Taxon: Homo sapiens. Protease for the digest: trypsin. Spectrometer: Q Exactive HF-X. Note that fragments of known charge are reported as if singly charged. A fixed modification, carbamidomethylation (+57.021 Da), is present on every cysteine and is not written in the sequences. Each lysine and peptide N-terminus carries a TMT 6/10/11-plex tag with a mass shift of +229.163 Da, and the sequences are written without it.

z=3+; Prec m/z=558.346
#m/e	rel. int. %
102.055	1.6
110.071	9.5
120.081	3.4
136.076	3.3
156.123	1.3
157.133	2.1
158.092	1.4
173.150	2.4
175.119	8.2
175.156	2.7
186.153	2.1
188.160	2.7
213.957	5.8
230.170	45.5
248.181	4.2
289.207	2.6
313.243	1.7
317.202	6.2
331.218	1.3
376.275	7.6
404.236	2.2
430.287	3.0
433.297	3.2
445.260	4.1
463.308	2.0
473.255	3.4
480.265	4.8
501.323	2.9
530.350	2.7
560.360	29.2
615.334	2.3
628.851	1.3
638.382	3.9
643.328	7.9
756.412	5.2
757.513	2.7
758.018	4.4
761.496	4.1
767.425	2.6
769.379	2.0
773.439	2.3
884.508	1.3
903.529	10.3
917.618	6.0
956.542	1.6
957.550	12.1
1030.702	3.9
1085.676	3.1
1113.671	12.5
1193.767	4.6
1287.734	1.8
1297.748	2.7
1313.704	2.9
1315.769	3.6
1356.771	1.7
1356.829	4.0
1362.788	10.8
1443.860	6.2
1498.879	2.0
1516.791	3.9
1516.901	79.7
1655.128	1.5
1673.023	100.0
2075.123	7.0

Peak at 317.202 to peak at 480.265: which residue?
Between the peaks lies a gap of 163.063, matching tyrosine (Y), for which the residue mass is 163.063.

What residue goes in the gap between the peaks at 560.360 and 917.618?
The gap is 357.258, which matches lysine (K) with a TMT 6/10/11-plex tag, residue mass 357.258.

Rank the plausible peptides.
- SYYLKPSK 0.99

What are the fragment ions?
| m/z | ion |
|---|---|
| 136.076 | Y immonium |
| 230.170 | cleaved tag |
| 289.207 | a1+ |
| 317.202 | b1+ |
| 376.275 | y1+ |
| 463.308 | y2+ |
| 480.265 | b2+ |
| 560.360 | y3+ |
| 615.334 | a3+ |
| 643.328 | b3+ |
| 756.412 | b4+ |
| 917.618 | y4+ |
| 1030.702 | y5+ |
| 1085.676 | a5+ |
| 1113.671 | b5+ |
| 1193.767 | y6+ |
| 1297.748 | b7+ |
| 1356.829 | y7+ |
| 1673.023 | precursor+ |

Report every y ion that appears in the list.
y1, y2, y3, y4, y5, y6 and y7.